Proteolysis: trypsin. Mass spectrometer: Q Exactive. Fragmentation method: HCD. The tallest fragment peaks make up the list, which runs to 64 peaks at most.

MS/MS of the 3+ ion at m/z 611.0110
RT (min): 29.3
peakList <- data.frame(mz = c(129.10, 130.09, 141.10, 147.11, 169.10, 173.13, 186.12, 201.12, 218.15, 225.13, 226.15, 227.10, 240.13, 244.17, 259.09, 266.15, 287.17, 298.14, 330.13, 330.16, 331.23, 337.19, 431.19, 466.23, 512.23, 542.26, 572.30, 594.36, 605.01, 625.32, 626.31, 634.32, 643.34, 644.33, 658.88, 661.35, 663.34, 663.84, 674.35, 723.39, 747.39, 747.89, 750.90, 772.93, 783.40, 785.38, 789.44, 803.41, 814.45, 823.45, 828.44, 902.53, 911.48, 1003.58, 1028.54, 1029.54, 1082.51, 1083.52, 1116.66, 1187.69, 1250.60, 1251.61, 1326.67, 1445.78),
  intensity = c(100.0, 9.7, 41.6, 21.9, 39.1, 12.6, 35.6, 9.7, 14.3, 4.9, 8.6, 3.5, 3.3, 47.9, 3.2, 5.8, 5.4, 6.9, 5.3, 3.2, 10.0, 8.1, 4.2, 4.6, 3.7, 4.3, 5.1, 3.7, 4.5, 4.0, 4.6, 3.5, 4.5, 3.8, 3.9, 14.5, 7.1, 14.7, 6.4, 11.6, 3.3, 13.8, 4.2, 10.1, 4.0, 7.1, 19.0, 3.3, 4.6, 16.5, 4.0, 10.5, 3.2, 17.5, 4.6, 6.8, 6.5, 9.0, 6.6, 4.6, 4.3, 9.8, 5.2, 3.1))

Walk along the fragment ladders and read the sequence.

Precursor: m/z 611.0110; charge: 3+; neutral mass: 1830.011 Da.

y fragments, read from the C-terminus, starting with one water and one proton (19.018):
y1 147.11: +128.09 = K
y2 218.15: +71.04 = A
y3 331.23: +113.08 = L/I
y? 661.35: +330.12 = a gap of unknown composition
y? 789.44: +128.09 = K
y? 902.53: +113.09 = L/I
y? 1003.58: +101.05 = T
y? 1116.66: +113.08 = L/I
y? 1187.69: +71.03 = A
y? 1445.78: +258.09 = a gap consistent with E + E
Final y -> MH+: 385.24 = a gap of unknown composition

b series, N-terminal residue first, counted from a proton (1.007):
b2 186.12: +185.11 = possibly G + K (order not shown)
b3 287.17: +101.05 = T
b? 644.33: +357.16 = a gap of unknown composition
b? 828.44: +184.11 = possibly A + L/I (order not shown)

The complement of y 1445.78 lies 99.08 from b 287.17: V

Result: [185.11]TV[258.09]ALTLK[330.12]LAK, incomplete where a mass is shown. Each L may be isoleucine.

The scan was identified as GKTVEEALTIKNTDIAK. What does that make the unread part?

- GK: calculated 185.116, observed 185.11
- EE: calculated 258.085, observed 258.09
- NTD: calculated 330.118, observed 330.12
Its calculated mass is 1830.010 Da, and the precursor gives 1830.011.

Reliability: very high, 99%
Marked peaks:
129.10	y(1)-H2O
130.09	y(1)-NH3
147.11	y(1)
169.10	b(2)-NH3
186.12	b(2)
201.12	y(2)-NH3
218.15	y(2)
259.09	int EE
287.17	b(3)
330.13	int EEA
330.16	int TVE
331.23	y(3)
594.36	y(11)++
605.01	p-H2O+++
626.31	b(6)-H2O
643.34	y(6)-H2O
644.33	b(6)
658.88	y(12)++
661.35	y(6)
723.39	y(13)++
750.90	b(14)++
772.93	y(14)++
789.44	y(7)
814.45	y(15)-H2O++
823.45	y(15)++
828.44	b(8)
902.53	y(8)
911.48	b(9)-H2O
1003.58	y(9)
1116.66	y(10)
1187.69	y(11)
1445.78	y(13)